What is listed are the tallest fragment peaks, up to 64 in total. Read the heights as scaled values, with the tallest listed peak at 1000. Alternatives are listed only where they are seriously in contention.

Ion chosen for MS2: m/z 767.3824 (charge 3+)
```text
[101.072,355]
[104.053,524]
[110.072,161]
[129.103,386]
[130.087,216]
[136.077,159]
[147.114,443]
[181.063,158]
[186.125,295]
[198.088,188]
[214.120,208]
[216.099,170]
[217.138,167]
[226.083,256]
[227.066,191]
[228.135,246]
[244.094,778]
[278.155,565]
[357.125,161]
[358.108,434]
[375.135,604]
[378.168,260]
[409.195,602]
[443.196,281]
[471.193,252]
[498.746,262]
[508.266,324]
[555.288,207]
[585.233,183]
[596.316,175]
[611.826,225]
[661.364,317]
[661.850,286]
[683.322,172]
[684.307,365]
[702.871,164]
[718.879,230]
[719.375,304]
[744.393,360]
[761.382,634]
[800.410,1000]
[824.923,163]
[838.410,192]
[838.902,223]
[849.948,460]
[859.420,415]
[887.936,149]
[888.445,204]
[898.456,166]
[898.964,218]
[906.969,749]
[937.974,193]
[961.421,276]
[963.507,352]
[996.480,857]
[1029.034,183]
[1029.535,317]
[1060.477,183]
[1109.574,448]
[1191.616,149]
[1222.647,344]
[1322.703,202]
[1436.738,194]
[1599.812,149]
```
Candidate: QDMLNVYDVLLHDHVVMMK
P(correct): 0.99
PTMs: none | Elemental formula: C101H162N26O29S3 | Calculated mass: 2299.1163 Da | Precursor error: +3.9 ppm | Cleavages seen: 16 of 18 | Protein: Large ribosomal subunit protein uL4 (rplD, A0A4V0YR38) | Order not fixed by the main ion series: Q1-D2, H14-V15
Annotation: a1+ at 101.07; imm. M at 104.05; imm. H at 110.07; y1-H2O+ at 129.10; y1-NH3+ at 130.09; imm. Y at 136.08; y1+ at 147.11; NV-CO internal at 186.13; NV internal at 214.12; a2+ at 216.10; b2-H2O+ at 226.08; b2-NH3+ at 227.07; LN internal at 228.14; b2+ at 244.09; y2+ at 278.16; b3-H2O+ at 357.13; b3-NH3+ at 358.11; b3+ at 375.14; VYD internal at 378.17; y3+ at 409.20; b4-NH3+ at 471.19; y8++ at 498.75; y4+ at 508.27; y9++ at 555.29; b5-NH3+ at 585.23; y10++ at 611.83; y11++ at 661.36; b6-H2O+ at 683.32; b6-NH3+ at 684.31; y12++ at 718.88; y12++ isotope at 719.38; y6+ at 744.39; p-H2O+++ at 761.38; y13++ at 800.41; b14-H2O++ at 838.41; b14-NH3++ at 838.90; y14++ at 849.95; y7+ at 859.42; b15-H2O++ at 887.94; b15-H2O++ isotope at 888.45; y15-NH3++ at 898.46; y15-NH3++ isotope at 898.96; y15++ at 906.97; b16-NH3++ at 937.97; b8-H2O+ at 961.42; y16++ at 963.51; y8+ at 996.48; y17++ at 1029.03; y17++ isotope at 1029.54; b9-H2O+ at 1060.48; y9+ at 1109.57; y10+ at 1222.65; y12+ at 1436.74; y13+ at 1599.81

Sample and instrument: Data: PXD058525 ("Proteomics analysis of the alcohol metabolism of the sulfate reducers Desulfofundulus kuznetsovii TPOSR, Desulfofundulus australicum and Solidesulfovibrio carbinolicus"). Experimental condition: material: cells; genotype: wild type; treatment: electron donor: ethanol; dose: 20 mM; medium: sulfate basal medium with cobalt and vitamin B12; time: mid-exponential phase. Digested with trypsin. Fragmentation by HCD; spectra measured on Orbitrap Exploris 480.